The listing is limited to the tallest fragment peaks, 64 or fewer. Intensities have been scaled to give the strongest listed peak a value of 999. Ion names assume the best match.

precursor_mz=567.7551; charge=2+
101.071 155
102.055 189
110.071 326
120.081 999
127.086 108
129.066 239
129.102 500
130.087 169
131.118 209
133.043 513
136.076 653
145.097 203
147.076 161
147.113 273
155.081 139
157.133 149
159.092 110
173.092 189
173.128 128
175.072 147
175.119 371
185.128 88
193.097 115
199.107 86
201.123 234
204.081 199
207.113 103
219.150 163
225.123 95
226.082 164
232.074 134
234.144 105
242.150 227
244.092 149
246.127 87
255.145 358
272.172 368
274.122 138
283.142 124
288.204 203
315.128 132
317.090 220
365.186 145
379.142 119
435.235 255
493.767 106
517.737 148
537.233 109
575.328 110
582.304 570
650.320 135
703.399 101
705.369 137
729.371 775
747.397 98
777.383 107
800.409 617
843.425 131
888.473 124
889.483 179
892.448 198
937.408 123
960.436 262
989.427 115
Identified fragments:
m/z 175.12: y1
m/z 272.17: y2
m/z 435.24: y3
m/z 582.30: y4
m/z 729.37: y5
m/z 365.19: y5++
m/z 800.41: y6
m/z 960.44: y7
m/z 175.07: b2
m/z 255.15: y2-NH3
m/z 283.14: y4-NH3++
m/z 317.09: b3-H2O
m/z 147.08: a2
m/z 204.08: internal C(+57.02)A-CO
m/z 232.07: internal C(+57.02)A
m/z 379.14: internal C(+57.02)AF
m/z 120.08: immonium F
m/z 133.04: immonium C(cam)
m/z 136.08: immonium Y
Rank 1: SSC(+57.02)AFFYPR (firm)
Chemical formula: C52H71N13O14S | Calculated monoisotopic mass: 1133.4964 Da | Precursor mass error: -0.7 ppm | Intensity explained: 50% | Bonds covered: 7 of 8 | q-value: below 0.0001 | Source protein: Uncharacterized protein (DPMN_034444, A0A9D4M7J5) | Residues whose order the peaks leave open: none

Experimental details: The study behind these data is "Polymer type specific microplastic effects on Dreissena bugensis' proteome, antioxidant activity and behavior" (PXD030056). Sample species: Dreissena rostriformis bugensis. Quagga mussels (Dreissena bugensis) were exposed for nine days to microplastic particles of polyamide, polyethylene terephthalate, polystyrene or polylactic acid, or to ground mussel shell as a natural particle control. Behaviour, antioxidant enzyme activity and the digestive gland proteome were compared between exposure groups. Conditions of this sample: material: digestive gland. Proteolysis: trypsin. These spectra were measured on Q Exactive HF-X.